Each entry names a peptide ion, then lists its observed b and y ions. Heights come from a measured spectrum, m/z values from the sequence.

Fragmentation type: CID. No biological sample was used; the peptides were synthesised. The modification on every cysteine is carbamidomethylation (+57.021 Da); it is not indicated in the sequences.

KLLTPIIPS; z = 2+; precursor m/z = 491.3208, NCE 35
203.103; 47% y2
242.186; 1% b2
277.189; 1% b5++
316.187; 2% y3
333.731; 1% b6++
355.270; 2% b3
390.273; 1% b7++
438.799; 5% b8++
456.318; 5% b4
526.324; 5% y5
553.371; 1% b5
627.371; 3% y6
666.455; 3% b6
740.455; 1% y7
779.539; 100% b7
853.539; 1% y8
876.592; 1% b8

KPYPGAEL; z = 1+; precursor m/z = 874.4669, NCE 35
261.145; 1% y2
332.182; 2% y3
389.203; 15% y4
389.218; 15% b3
486.256; 100% y5
486.271; 100% b4
543.293; 3% b5
614.330; 14% b6
649.319; 61% y6
743.372; 38% b7
746.372; 18% y7

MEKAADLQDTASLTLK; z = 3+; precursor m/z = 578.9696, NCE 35
181.126; 1% y3++
195.096; 2% b3++
237.668; 1% y4++
260.197; 3% y2
261.090; 12% b2
266.133; 1% b5++
281.184; 1% y5++
361.245; 9% y3
367.226; 7% y7++
380.189; 15% b7++
389.185; 5% b3
424.740; 5% y8++
444.218; 52% b8++
460.222; 6% b4
474.329; 12% y4
488.769; 25% y9++
501.732; 54% b9++
531.260; 12% b5
545.311; 16% y10++
552.255; 65% b10++
561.361; 100% y5
587.774; 4% b11++
602.825; 9% y11++
631.290; 13% b12++
632.398; 55% y6
638.343; 6% y12++
646.286; 18% b6
673.862; 16% y13++
687.832; 10% b13++
733.445; 36% y7
737.909; 23% y14++
738.356; 22% b14++
759.371; 35% b7
794.898; 18% b15++
802.430; 28% y15++
848.472; 87% y8
887.429; 12% b8
976.531; 7% y9
1002.456; 6% b9
1089.615; 1% y10
1103.504; 1% b10
1174.541; 1% b11
1204.642; 1% y11
1261.573; 1% b12
1275.679; 1% y12

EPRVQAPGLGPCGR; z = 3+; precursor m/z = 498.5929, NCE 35
175.119; 2% y1
192.106; 1% b3++
196.589; 1% y3++
227.103; 1% b2
232.140; 3% y2
241.640; 1% b4++
245.116; 12% y4++
273.626; 21% y5++
330.168; 6% y6++
341.188; 2% b6++
383.204; 1% b3
389.714; 2% b7++
392.171; 4% y3
407.205; 100% y8++
418.225; 1% b8++
442.724; 9% y9++
474.767; 22% b9++
482.272; 2% b4
489.224; 61% y4
506.753; 1% y10++
546.245; 62% y5
551.804; 1% b11++
556.287; 1% y11++
610.331; 2% b5
631.819; 2% b12++
634.338; 2% y12++
659.329; 5% y6
660.330; 2% b13++
681.368; 9% b6
682.864; 4% y13++
716.351; 7% y7
778.421; 1% b7
813.404; 12% y8
835.442; 1% b8
884.441; 1% y9
948.526; 2% b9
1005.548; 1% b10
1012.499; 1% y10
1111.568; 1% y11

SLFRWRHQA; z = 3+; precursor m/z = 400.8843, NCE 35
178.090; 1% y3++
201.123; 12% b2
218.114; 2% y2
252.650; 1% b4++
256.140; 1% y4++
345.690; 1% b5++
348.192; 1% b3
349.180; 1% y5++
355.172; 1% y3
423.740; 3% b6++
427.231; 2% y6++
492.270; 77% b7++
500.765; 100% y7++
504.293; 1% b4
511.274; 1% y4
556.299; 11% b8++
557.307; 12% y8++
690.372; 1% b5
697.353; 1% y5
846.473; 1% b6
983.532; 1% b7